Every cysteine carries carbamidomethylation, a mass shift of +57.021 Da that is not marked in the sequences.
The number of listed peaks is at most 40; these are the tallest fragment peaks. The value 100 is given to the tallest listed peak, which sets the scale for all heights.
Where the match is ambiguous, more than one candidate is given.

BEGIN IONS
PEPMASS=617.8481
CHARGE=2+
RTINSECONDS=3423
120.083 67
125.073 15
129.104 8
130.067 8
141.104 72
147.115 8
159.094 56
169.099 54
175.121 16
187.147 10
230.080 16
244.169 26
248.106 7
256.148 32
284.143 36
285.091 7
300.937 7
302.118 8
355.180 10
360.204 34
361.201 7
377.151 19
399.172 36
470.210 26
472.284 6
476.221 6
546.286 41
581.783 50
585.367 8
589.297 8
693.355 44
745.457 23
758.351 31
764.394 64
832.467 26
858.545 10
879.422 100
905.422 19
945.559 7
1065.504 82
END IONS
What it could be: {"NDFIGELSLVK": "90%"}
Elemental formula: C56H91N13O18
Theoretical neutral mass: 1233.6605 Da
Bond coverage: 4 of 10
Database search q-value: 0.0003
Species: Carnobacterium maltaromaticum
Measured neutral mass: 1233.682 Da
Residues the ladder does not order: N1-D2, G5-V10
Annotated peaks:
120.083 immonium F
745.457 y7
377.151 b3
230.080 b2
858.545 y8
129.104 y1-H2O
147.115 y1

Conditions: Conditions of this sample: material: bacterial cells; medium: meat simulation medium; time: exponential growth phase. Enzymatic digestion was performed using trypsin. Fragmentation by HCD; spectra measured on Q Exactive HF-X.